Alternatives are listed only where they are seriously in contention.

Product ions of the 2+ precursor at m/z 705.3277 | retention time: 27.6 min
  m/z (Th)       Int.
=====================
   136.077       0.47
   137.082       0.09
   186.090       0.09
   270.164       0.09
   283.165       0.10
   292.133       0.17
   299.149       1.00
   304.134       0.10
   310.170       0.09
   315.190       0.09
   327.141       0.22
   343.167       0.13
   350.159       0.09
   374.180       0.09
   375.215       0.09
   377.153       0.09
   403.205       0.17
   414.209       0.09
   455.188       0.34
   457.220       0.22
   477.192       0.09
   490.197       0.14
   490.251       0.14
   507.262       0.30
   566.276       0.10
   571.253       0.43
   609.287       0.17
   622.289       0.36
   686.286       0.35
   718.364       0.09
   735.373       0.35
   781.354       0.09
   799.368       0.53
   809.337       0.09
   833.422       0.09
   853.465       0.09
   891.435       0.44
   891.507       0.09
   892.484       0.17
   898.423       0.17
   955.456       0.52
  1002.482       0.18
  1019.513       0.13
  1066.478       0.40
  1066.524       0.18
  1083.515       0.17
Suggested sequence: YYQGVIDNM[Oxidation]YK
Chance of being right: 0.99
Molecular formula: C64H92N14O20S
Theoretical neutral mass: 1408.6333 Da
Error: +5.3 ppm
Share of listed intensity explained: 70%
Bonds covered: 8 of 10
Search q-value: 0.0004
Annotated peaks:
immonium Y 136.077
immonium Y+i 137.082
internal QG 186.090
internal YQ 292.133
a2 299.149
y2 310.170
b2 327.141
internal IDN 343.167
b3 455.188
y3 457.220
internal IDNM[Oxidation] 490.197
y4-CH4SO 507.262
y4 571.253
y5-CH4SO 622.289
y5 686.286
y6-CH4SO 735.373
y6-H2O 781.354
y6 799.368
y7 898.423
y8 955.456
y9-CH4SO 1019.513
y9-NH3 1066.478
y9 1083.515

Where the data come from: The study's record names Arabidopsis thaliana and Zea mays. The study compares the proteomes of ER and Golgi membranes isolated by flotation centrifugation from etiolated maize coleoptiles and young Arabidopsis leaves, focusing on cell wall synthesis enzymes. Maize Golgi membranes were further separated by free-flow electrophoresis into fractions to examine how the proteins are distributed across them. Enzymatic digestion was performed using trypsin. Mass spectrometer: TripleTOF 5600.